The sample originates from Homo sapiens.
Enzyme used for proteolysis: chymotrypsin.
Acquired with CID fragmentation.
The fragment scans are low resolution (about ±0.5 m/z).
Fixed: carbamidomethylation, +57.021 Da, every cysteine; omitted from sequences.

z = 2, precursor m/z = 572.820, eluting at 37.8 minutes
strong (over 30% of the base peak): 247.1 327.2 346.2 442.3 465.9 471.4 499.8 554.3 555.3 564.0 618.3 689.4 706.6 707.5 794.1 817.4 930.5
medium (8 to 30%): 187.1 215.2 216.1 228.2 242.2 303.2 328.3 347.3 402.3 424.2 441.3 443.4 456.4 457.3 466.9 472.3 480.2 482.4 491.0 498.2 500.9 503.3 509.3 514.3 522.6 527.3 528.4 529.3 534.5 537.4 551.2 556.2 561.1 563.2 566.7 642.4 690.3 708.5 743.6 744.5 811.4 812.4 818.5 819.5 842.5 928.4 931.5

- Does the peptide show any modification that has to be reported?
  None to report.

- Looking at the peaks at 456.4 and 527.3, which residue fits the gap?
  The residue mass of alanine (A) is 71.0, which matches the gap of 70.9.

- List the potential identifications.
  TLLQADTVRGA - very strong

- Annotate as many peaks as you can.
  303.2: y3, 402.3: y4, 503.3: y5, 618.3: y6, 689.4: y7, 817.4: y8, 930.5: y9, 465.9: y9++, 215.2: b2, 456.4: b4, 527.3: b5, 642.4: b6, 842.5: b8, 499.8: b9++, 509.3: b5-H2O, 187.1: a2, 564.0: precursor-H2O++, 690.3: y7 isotope, 818.5: y8 isotope, 931.5: y9 isotope

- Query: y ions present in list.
  y3, y4, y5, y6, y7, y8 and y9.

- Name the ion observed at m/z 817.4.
  The peak at m/z 817.4 is the ion y8, which here means the last 8 residues (QADTVRGA), charge 1+.

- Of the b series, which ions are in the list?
  b2, b4, b5, b6, b8 and b9.